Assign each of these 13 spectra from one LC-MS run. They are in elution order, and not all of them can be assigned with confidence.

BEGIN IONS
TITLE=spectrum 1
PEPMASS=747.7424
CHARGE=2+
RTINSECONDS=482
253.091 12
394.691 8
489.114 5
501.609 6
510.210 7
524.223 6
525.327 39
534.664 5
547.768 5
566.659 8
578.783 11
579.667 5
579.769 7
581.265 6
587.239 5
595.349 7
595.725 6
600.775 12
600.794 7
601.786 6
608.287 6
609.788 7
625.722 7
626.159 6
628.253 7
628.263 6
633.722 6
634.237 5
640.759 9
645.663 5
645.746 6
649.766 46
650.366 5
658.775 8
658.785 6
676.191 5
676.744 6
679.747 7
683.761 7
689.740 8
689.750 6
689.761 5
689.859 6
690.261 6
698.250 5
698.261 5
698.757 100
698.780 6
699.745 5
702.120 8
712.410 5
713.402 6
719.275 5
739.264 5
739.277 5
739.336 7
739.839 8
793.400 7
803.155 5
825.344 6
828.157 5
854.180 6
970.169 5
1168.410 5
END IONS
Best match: HDS[+79.9663]S[+79.9663]DTS[+79.9663]PPRR - fairly confident
Peak assignments:
- 253.091: b2
- 489.114: b4-H3PO4
- 525.327: y4
- 698.757: prec-H3PO4^2+
- 702.120: b5
- 803.155: b6
- 970.169: b7

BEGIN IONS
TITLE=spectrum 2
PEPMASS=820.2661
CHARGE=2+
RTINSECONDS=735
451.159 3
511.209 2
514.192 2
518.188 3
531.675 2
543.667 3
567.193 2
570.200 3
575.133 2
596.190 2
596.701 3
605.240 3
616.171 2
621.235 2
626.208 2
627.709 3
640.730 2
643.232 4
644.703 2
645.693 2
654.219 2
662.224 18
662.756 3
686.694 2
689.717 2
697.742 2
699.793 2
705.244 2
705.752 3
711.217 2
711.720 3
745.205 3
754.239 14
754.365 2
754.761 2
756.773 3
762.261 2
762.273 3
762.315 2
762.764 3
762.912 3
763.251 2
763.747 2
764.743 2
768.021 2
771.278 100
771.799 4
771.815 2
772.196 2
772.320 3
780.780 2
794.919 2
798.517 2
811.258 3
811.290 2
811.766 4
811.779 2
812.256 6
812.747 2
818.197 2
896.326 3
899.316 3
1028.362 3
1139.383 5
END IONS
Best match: FAS[+79.9663]DDEHDEHDEN - confident
Peak assignments:
- 514.192: y4
- 518.188: b5-H3PO4
- 570.200: y9^2+
- 616.171: b5
- 626.208: y5-NH3
- 627.709: y10^2+
- 640.730: b11-H3PO4^2+
- 643.232: y5
- 662.224: y11-H3PO4^2+
- 689.717: b11^2+
- 697.742: y12-H3PO4^2+
- 705.244: b12-H3PO4^2+
- 711.217: y11^2+
- 711.720: y11^2+ iso1
- 745.205: b6
- 754.239: b12^2+
- 771.278: prec-H3PO4^2+
- 811.258: prec-H2O^2+
- 811.766: prec-H2O^2+ iso1
- 899.316: b8-H3PO4
- 1028.362: b9-H3PO4
- 1139.383: y9

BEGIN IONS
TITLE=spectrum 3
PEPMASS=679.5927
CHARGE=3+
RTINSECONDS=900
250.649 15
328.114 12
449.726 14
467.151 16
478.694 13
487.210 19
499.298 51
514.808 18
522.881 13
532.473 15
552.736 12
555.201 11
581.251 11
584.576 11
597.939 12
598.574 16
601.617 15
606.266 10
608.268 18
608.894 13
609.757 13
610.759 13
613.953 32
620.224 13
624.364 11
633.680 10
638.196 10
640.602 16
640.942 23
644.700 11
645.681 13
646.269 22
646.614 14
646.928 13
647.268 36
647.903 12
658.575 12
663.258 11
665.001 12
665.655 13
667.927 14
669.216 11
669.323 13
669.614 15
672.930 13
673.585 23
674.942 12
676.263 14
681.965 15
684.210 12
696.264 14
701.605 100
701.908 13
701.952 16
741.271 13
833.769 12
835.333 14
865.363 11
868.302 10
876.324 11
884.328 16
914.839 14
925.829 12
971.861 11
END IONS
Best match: no peptide assigned

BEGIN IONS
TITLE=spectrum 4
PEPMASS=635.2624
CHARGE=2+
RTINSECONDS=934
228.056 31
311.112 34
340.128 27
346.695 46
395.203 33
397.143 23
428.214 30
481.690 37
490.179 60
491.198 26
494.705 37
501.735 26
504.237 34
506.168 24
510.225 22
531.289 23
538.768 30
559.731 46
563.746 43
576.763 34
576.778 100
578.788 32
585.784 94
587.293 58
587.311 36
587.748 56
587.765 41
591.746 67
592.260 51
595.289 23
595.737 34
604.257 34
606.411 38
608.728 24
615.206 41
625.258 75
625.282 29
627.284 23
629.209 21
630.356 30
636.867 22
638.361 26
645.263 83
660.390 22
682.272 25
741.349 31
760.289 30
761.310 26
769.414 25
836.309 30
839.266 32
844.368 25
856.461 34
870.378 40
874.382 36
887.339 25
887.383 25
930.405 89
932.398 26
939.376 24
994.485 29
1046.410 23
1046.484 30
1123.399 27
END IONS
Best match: SHDGLDGPTY[+79.9663]K - confident
Peak assignments:
- 340.128: b3
- 397.143: b4
- 491.198: y3
- 510.225: b5
- 591.746: y10^2+
- 625.258: b6
- 645.263: y5
- 682.272: b7
- 760.289: y6
- 761.310: b8-H2O
- 930.405: y8
- 1123.399: b10

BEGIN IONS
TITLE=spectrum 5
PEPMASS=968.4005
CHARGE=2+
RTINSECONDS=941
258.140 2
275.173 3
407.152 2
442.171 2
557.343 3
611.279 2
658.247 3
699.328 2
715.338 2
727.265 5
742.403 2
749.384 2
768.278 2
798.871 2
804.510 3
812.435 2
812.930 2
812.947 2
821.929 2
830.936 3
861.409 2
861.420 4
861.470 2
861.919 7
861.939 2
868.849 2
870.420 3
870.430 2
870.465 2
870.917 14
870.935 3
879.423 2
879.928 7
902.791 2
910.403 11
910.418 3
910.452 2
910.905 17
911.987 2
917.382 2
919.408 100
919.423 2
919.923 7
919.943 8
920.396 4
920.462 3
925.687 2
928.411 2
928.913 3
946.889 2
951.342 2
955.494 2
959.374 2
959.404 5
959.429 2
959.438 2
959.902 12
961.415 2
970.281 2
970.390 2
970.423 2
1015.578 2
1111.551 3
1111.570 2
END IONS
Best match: LSSLRAS[+79.9663]TSKS[+79.9663]ESS[+79.9663]QK - doubtful or LSSLRASTS[+79.9663]KS[+79.9663]ESS[+79.9663]QK - doubtful or LSSLRAST[+79.9663]SKS[+79.9663]ESS[+79.9663]QK - doubtful
The peaks do not settle the modification site.
Peak assignments (best match):
- 275.173: y2
- 442.171: y3
- 557.343: b5
- 658.247: y5
- 727.265: y6-H3PO4
- 768.278: y12^2+
- 919.408: prec-H3PO4^2+
- 959.404: prec-H2O^2+
- 1111.551: b10

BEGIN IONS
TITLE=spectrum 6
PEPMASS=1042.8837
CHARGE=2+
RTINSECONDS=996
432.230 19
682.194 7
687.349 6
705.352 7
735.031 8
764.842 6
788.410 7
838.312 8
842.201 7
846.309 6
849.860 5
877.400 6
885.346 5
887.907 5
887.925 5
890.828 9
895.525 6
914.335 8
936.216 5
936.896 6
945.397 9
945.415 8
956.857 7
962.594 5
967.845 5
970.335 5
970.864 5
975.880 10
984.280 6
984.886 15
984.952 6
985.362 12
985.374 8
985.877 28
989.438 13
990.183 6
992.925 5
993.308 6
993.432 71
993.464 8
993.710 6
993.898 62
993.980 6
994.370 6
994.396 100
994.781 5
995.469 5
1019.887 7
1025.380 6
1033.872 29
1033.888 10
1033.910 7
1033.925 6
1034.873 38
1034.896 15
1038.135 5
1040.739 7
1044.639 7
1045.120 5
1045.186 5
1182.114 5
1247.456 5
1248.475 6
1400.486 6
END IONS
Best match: DGS[+79.9663]GTPSRHS[+79.9663]LSGSS[+79.9663]PGMK - doubtful or DGSGTPS[+79.9663]RHS[+79.9663]LSGSS[+79.9663]PGMK - doubtful or DGSGT[+79.9663]PSRHS[+79.9663]LSGSS[+79.9663]PGMK - doubtful or DGS[+79.9663]GTPSRHSLS[+79.9663]GSS[+79.9663]PGMK - doubtful
The peaks do not settle the modification site.
Peak assignments (best match):
- 432.230: y4
- 838.312: b8
- 877.400: b9-H3PO4
- 956.857: y17^2+
- 985.362: y18^2+
- 993.898: prec-H3PO4^2+
- 994.396: prec-H3PO4^2+ iso1
- 1033.872: prec-H2O^2+
- 1247.456: y11

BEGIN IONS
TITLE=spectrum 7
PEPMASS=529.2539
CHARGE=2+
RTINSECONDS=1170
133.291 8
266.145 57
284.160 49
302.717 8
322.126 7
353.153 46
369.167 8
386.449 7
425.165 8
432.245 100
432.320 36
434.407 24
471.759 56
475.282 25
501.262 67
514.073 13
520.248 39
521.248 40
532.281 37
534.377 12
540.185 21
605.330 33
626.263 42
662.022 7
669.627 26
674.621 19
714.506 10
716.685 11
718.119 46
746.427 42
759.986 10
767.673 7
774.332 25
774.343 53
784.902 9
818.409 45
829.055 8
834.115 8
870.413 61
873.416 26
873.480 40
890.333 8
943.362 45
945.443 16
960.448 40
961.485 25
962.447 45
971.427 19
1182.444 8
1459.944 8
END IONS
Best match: PSVVY[+79.9663]PSTK - confident
Peak assignments:
- 266.145: b3-H2O
- 284.160: b3
- 432.245: y4
- 520.248: prec-H2O^2+
- 626.263: b5
- 774.343: y6
- 873.416: y7
- 960.448: y8

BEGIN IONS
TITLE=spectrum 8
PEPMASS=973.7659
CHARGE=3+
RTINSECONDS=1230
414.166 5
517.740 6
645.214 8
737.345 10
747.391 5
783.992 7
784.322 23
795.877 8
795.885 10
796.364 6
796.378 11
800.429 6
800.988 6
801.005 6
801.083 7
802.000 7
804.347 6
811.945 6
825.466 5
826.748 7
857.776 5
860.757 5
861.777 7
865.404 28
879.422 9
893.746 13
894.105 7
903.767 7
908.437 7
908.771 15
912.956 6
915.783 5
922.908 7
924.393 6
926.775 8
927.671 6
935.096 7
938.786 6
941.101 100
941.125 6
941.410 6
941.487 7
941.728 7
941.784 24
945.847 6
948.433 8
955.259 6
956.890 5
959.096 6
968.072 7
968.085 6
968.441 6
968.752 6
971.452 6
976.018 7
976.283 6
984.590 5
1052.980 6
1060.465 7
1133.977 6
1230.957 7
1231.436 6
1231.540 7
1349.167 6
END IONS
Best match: S[+79.9663]GTPPRQGSITS[+79.9663]PQANEQSVT[+79.9663]PQRR - doubtful or SGT[+79.9663]PPRQGSITS[+79.9663]PQANEQSVT[+79.9663]PQRR - doubtful
The peaks do not settle the modification site.
Peak assignments (best match):
- 517.740: y8-NH3^2+
- 737.345: y5
- 795.877: y13^2+
- 796.378: y13^2+ iso1
- 804.347: b7
- 825.466: y7-H3PO4
- 865.404: y22^3+
- 941.101: prec-H3PO4^3+
- 968.085: prec-NH3^3+
- 1231.540: b12-H3PO4

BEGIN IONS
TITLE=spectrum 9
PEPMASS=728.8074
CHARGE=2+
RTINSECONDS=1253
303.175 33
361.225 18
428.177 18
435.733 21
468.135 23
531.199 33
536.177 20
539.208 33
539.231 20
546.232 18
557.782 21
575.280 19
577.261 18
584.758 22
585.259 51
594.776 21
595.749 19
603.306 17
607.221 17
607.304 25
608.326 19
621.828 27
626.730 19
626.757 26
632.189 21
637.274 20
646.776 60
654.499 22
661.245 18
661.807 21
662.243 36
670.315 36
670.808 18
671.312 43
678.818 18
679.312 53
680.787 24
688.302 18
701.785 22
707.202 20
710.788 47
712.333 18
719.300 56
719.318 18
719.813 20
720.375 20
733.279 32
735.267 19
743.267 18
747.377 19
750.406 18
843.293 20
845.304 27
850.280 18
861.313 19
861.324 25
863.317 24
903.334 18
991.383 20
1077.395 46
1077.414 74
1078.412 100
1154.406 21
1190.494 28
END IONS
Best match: GFY[+79.9663]SN[+0.9840]GAASSVSTK - doubtful or GFYS[+79.9663]NGAASSVSTK isolated at M+1 - doubtful
Peak assignments (best match):
- 608.326: y6
- 626.757: y12^2+
- 707.202: b6
- 750.406: y8

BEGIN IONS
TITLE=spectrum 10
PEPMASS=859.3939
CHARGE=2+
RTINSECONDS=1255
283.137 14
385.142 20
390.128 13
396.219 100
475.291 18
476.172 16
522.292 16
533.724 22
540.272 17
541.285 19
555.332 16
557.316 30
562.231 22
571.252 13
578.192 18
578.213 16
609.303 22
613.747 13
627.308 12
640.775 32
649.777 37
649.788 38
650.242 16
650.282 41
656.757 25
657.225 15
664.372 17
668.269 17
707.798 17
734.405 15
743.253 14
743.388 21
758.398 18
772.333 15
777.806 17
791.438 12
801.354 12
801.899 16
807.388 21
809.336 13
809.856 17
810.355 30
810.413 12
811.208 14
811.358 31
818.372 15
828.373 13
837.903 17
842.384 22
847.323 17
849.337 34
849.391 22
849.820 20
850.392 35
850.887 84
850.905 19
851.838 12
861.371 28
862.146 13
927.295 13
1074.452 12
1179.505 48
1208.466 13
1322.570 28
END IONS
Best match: PQAVGSSNY[+79.9663]ASTSAGLK - tentative
Peak assignments:
- 396.219: b4
- 475.291: y5
- 540.272: b6
- 609.303: b7-H2O
- 627.308: b7
- 734.405: y8
- 810.413: prec-H3PO4^2+
- 850.392: prec-H2O^2+
- 850.887: prec-NH3^2+
- 1074.452: y10-NH3
- 1322.570: y13

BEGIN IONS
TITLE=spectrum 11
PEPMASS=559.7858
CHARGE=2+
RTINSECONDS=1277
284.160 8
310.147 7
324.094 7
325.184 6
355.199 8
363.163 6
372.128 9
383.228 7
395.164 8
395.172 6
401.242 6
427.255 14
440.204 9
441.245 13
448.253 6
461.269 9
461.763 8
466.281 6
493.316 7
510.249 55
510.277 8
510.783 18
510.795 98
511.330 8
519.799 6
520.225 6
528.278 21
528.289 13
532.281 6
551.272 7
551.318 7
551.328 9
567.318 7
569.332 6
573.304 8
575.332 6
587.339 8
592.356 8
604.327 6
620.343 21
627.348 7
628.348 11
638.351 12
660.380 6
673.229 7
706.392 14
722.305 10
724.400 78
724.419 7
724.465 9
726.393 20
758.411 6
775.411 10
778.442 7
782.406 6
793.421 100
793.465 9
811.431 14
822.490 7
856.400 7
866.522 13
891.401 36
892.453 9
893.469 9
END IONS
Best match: VKS[+79.9663]PVSLTAH - confident
Peak assignments:
- 284.160: internal PVS
- 310.147: y3-H2O
- 395.172: b3
- 401.242: internal VSLT
- 441.245: y4
- 461.269: y9-H3PO4^2+
- 493.316: b5-H3PO4
- 510.249: y9^2+
- 510.277: y5-H2O
- 510.795: prec-H3PO4^2+
- 528.278: y5
- 551.272: prec-NH3^2+
- 569.332: internal PVSLTA
- 627.348: y6
- 706.392: y7-H2O
- 724.400: y7
- 793.421: y8-H3PO4
- 891.401: y8
- 892.453: b8

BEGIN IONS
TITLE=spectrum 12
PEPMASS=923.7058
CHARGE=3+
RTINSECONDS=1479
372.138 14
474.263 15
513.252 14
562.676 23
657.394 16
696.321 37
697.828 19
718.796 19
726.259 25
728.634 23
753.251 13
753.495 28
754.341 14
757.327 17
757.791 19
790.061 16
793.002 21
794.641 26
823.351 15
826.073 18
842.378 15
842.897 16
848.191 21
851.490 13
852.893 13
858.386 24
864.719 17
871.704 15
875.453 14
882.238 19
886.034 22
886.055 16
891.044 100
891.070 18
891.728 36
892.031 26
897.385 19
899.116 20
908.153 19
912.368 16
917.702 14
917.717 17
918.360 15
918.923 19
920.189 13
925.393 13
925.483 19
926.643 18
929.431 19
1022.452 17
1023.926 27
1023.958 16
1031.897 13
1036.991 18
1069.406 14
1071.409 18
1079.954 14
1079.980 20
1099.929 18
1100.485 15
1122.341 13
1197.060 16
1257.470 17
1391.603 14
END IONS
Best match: TRS[+79.9663]WDSSS[+79.9663]PVDRPEPEAAS[+79.9663]PTTR - doubtful or TRS[+79.9663]WDS[+79.9663]SSPVDRPEPEAAS[+79.9663]PTTR - doubtful or TRS[+79.9663]WDSS[+79.9663]SPVDRPEPEAAS[+79.9663]PTTR - doubtful
The peaks do not settle the modification site.
Peak assignments (best match):
- 474.263: y4
- 513.252: b4-H3PO4
- 696.321: y12^2+
- 718.796: b12-H3PO4^2+
- 726.259: b5
- 842.897: y15-H2O^2+
- 891.044: prec-H3PO4^3+
- 912.368: y8
- 917.702: prec-H2O^3+
- 1071.409: y19-NH3^2+
- 1079.954: y19^2+

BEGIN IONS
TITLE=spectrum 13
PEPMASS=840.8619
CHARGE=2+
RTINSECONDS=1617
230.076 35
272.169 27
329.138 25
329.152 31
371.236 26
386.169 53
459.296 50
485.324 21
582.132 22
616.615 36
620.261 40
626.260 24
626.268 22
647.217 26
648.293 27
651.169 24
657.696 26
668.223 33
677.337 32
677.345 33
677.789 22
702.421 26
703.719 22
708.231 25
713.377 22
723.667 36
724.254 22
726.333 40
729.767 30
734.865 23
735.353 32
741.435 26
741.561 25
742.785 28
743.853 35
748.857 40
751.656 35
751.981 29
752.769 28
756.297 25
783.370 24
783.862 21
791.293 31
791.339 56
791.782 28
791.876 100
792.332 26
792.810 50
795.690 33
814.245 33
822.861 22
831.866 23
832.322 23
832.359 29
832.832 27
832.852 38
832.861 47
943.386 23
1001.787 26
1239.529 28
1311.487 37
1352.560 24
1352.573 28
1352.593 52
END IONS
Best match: NDVGGGGSES[+79.9663]QELVPR - leaning or NDVGGGGS[+79.9663]ESQELVPR - doubtful
The peaks do not settle the modification site.
Peak assignments (best match):
- 230.076: b2
- 272.169: y2
- 329.152: b3
- 371.236: y3
- 386.169: b4
- 626.260: b8-H2O
- 648.293: y12^2+
- 677.345: y14-H3PO4^2+
- 726.333: y14^2+
- 734.865: y15-H3PO4^2+
- 741.435: y6
- 756.297: b9-NH3
- 783.862: y15^2+
- 791.876: prec-H3PO4^2+
- 831.866: prec-H2O^2+
- 832.359: prec-NH3^2+
- 832.861: prec-NH3^2+ iso1
- 1352.593: y13

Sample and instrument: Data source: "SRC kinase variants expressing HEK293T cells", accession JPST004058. The sample under study is from Homo sapiens. Conditions of this sample: strain: HEK293T; material: cell lysate; extract: TiO2 phosphopeptide enrichment. For digestion, trypsin was used.